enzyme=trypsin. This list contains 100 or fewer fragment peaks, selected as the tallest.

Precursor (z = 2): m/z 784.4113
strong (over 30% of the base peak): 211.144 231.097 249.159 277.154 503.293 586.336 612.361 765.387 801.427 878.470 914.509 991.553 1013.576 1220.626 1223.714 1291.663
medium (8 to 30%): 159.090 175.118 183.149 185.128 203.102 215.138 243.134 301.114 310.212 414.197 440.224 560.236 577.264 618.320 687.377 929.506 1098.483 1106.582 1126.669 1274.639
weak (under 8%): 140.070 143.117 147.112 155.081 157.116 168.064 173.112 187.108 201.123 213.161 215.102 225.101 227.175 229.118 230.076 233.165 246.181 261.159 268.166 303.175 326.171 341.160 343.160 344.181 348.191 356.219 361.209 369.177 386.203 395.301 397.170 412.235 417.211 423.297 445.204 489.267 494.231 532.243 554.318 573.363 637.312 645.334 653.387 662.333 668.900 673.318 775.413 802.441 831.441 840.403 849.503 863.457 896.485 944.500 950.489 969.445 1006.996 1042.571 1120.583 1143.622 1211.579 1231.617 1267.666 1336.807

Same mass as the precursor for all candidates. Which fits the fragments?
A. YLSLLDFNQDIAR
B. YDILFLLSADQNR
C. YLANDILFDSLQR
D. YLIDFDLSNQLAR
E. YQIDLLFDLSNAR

Answer: C, YLANDILFDSLQR.

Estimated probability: 0.99
Ions assigned: 175.12 = y1; 185.13 = int(LA); 201.12 = int(SL); 227.18 = int(IL); 229.12 = int(DI); 230.08 = int(ND); 233.17 = int(LF-CO); 249.16 = a2; 261.16 = int(LF); 277.15 = b2; 301.11 = int(AND); 303.18 = y2; 343.16 = int(NDI); 348.19 = b3; 414.20 = int(LAND); 445.20 = b4-NH3; 489.27 = int(DILF); 503.29 = y4; 560.24 = b5-NH3; 577.26 = b5; 618.32 = y5; 673.32 = b6-NH3; 765.39 = y6; 878.47 = y7; 950.49 = b8; 991.55 = y8; 1106.58 = y9; 1220.63 = y10; 1274.64 = y11-NH3; 1291.66 = y11